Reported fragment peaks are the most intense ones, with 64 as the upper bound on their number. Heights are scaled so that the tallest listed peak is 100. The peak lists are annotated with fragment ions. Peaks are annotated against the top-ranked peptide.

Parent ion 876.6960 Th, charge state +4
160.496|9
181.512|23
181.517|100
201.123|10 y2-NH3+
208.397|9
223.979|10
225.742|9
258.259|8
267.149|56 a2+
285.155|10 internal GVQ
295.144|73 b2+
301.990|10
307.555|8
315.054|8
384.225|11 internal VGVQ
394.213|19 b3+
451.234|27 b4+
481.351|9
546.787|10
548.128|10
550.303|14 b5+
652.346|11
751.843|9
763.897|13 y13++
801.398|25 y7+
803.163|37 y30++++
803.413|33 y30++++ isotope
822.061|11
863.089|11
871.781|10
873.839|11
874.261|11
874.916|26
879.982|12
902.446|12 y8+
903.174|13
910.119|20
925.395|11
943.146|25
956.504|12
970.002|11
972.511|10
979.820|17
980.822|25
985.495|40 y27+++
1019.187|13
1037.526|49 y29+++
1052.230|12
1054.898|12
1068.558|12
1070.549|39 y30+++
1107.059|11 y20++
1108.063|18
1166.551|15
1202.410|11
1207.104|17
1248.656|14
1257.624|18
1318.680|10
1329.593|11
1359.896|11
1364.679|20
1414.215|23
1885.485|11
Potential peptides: {"FFVGVQVDVTAQSTSPDKAPVWNKTPEEEVAK": "90%"}
Modifications: none
Monoisotopic mass: 3502.7620 Da
Precursor mass error: -2.0 ppm
Intensity explained: 40%
Bonds covered: 8 of 31
Taxon: Chlamydomonas reinhardtii
Order taken from the database: Q6-Q12, S13-A19, P20-K24, P26-K32

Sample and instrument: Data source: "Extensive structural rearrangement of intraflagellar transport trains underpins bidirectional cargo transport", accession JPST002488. Sample species: Chlamydomonas reinhardtii. Sample details: strain: CC-4422 (dhc1b-3, mt+); genotype: dhc1b-3 temperature-sensitive dynein-2 heavy chain mutant; material: cilia; treatment: 34 °C for 10 hours, in situ DSSO cross-linking; medium: Tris-acetate-phosphate (TAP); extract: DSSO cross-linked peptides, size exclusion chromatography fraction; fraction: SEC B2. Peptides were generated by digestion with trypsin. The mass spectrometer was Orbitrap Eclipse.